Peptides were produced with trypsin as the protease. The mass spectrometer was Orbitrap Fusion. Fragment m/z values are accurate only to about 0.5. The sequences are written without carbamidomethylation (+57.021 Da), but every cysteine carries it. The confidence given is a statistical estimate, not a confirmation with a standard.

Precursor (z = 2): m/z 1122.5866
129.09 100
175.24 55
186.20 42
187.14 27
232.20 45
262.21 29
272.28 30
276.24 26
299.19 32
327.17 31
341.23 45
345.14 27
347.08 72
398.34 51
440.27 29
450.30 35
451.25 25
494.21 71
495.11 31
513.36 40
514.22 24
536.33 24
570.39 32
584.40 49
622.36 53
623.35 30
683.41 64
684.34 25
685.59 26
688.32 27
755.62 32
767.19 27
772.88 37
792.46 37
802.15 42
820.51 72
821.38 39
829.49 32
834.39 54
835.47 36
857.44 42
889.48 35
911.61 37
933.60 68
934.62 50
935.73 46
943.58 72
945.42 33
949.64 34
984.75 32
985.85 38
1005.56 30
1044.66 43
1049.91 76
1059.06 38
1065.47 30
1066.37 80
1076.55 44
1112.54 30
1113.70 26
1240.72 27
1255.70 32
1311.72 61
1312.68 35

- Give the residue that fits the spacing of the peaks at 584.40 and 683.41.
  The residue mass of valine (V) is 99.07, which matches the gap of 99.01.

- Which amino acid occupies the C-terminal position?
  Lysine, written K.

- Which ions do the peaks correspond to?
  276.24 -> y2 +EK | 494.21 -> y4 +FA | 622.36 -> y5 +K | 834.39 -> y7 +PD | 1240.72 -> y10 +EYN | 1311.72 -> y11 +A | 1066.37 -> y19++ | 299.19 -> b3 +IGK | 398.34 -> b4 +V | 513.36 -> b5 +D | 584.40 -> b6 +A | 683.41 -> b7 +V | 820.51 -> b8 +H | 933.60 -> b9 +I | 495.11 -> y4 isotope | 684.34 -> b7 isotope | 821.38 -> b8 isotope | 835.47 -> y7 isotope | 934.62 -> b9 isotope | 1312.68 -> y11 isotope

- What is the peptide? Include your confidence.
  IGKVDAVHIAEYNPDKFAEK
Est. probability: 99%
Runners-up: none in contention

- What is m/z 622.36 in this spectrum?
  Identity of m/z 622.36: y5 - the last 5 residues (KFAEK), charge 1+.

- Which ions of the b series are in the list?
  b3, b4, b5, b6, b7, b8 and b9.

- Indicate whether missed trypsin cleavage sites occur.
  2 (after K3 and K16).